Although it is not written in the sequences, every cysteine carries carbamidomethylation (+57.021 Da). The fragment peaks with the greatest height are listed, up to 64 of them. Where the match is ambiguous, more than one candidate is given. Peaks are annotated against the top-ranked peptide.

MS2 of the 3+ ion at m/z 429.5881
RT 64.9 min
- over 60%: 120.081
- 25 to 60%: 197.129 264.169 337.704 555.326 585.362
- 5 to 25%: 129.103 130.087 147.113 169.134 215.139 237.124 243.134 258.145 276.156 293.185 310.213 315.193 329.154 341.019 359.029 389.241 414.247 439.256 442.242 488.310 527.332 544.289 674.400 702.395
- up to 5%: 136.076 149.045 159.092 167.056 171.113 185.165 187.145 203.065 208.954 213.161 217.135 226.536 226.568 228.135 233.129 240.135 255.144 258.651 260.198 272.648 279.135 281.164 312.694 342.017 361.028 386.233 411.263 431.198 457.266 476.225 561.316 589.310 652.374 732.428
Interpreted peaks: imm(F) at 120.081 | y1-H2O at 129.103 | y1-NH3 at 130.087 | y1 at 147.113 | internal-PV-CO at 169.134 | internal-VI-CO at 185.165 | internal-PV at 197.129 | internal-VI at 213.161 | internal-IE-CO at 215.139 | internal-IE at 243.134 | y2-H2O at 258.145 | y2 at 276.156 | y5²⁺ at 293.185 | internal-PVI at 310.213 | b3 at 329.154 | y3 at 389.241 | a4 at 414.247 | internal-PVIE at 439.256 | b4 at 442.242 | y4 at 488.310 | a5 at 527.332 | b5 at 555.326 | y5 at 585.362 | a6 at 674.400 | b6 at 702.395 | y6 at 732.428
Plausible peptides:
- GDRLLFPVIEK | 99%
Chemical formula: C60H99N15O16
Calculated monoisotopic mass: 1285.7394 Da
Precursor mass error: +2.4 ppm
Matched intensity: 70%
Bond coverage: 8 of 10
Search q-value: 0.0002
Protein match: Radical SAM family uncharacterized protein (Ferpe_1088, H9UCF0)
Location: 495-505
Protein's organism: Fervidobacterium pennivorans

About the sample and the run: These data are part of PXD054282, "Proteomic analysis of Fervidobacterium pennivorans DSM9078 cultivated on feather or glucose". Sampled organism(s): Fervidobacterium pennivorans DSM 9078. Experimental condition: strain: DSM 9078; genome: CP003260. Enzyme: trypsin. MS used: Orbitrap Exploris 480.